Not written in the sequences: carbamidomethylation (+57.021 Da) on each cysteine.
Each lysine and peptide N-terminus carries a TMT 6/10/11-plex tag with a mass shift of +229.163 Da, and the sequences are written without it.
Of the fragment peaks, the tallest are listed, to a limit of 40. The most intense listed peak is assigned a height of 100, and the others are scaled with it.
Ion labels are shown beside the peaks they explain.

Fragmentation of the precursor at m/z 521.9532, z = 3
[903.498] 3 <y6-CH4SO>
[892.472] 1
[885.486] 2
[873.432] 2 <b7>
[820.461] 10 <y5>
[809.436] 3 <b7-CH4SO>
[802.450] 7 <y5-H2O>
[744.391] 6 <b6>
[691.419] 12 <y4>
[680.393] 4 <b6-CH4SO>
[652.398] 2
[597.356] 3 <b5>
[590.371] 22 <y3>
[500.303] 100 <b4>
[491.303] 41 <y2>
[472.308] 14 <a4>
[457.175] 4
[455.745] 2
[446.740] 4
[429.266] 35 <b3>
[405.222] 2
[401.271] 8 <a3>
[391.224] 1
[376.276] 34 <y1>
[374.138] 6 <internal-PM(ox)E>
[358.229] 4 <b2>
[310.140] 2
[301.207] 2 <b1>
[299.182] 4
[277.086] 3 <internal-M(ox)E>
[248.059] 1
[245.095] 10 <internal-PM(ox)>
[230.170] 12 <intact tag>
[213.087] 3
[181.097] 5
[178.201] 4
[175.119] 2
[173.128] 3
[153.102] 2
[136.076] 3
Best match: AGAAPM(ox)ETVDK
Match confidence: 99%
Calculated mass: 1562.8380 Da
Error: -0.1 ppm
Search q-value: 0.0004
Protein: Selenoprotein H (Selenoh, Q3UQA7)
Location: 10-20
Measured neutral mass: 1562.838 Da

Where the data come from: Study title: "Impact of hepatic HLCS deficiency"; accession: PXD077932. Sample source (organism): Mus musculus. The digest was prepared with trypsin. The instrument in this experiment was Orbitrap Fusion Lumos; ions were fragmented by HCD.